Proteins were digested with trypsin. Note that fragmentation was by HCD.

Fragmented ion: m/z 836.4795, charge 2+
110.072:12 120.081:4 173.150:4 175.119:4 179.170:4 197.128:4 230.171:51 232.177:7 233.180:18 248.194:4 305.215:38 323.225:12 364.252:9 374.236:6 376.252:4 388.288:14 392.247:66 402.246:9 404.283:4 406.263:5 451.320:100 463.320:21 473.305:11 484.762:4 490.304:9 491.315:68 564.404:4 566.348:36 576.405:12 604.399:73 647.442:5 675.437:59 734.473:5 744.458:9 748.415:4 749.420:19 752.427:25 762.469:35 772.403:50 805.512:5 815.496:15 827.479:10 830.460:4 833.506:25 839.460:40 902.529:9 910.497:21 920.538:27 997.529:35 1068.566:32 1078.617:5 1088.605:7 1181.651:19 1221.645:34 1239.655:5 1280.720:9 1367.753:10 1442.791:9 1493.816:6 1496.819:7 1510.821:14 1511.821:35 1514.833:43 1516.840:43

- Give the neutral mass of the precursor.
  The value is 1670.944 Da, the product of (m/z − 1.00728) and 2.

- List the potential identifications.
  * (+304.21)-SVLASASWDK(+304.21) (99%)

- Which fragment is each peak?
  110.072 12 ?
120.081 4 ?
173.150 4 ?
175.119 4 ?
179.170 4 ?
197.128 4 ?
230.171 51 ?
232.177 7 ?
233.180 18 ?
248.194 4 ?
305.215 38 tag ion
323.225 12 ?
364.252 9 a1
374.236 6 ?
376.252 4 ?
388.288 14 ?
392.247 66 b1
402.246 9 ?
404.283 4 ?
406.263 5 ?
451.320 100 y1
463.320 21 a2
473.305 11 b2-H2O
484.762 4 ?
490.304 9 ?
491.315 68 b2
564.404 4 ?
566.348 36 y2
576.405 12 a3
604.399 73 b3
647.442 5 a4
675.437 59 b4
734.473 5 a5
744.458 9 b5-H2O
748.415 4 ?
749.420 19 ?
752.427 25 y3
762.469 35 b5
772.403 50 ?
805.512 5 a6
815.496 15 b6-H2O
827.479 10 prec-H2O^2
830.460 4 ?
833.506 25 b6
839.460 40 y4
902.529 9 b7-H2O
910.497 21 y5
920.538 27 b7
997.529 35 y6
1068.566 32 y7
1078.617 5 ?
1088.605 7 b8-H2O
1181.651 19 y8
1221.645 34 b9
1239.655 5 ?
1280.720 9 y9
1367.753 10 ?
1442.791 9 ?
1493.816 6 ?
1496.819 7 ?
1510.821 14 ?
1511.821 35 ?
1514.833 43 ?
1516.840 43 ?

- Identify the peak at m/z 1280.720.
  mz=1280.720; ion=y9; description=the last 9 residues (VLASASWDK), charge 1+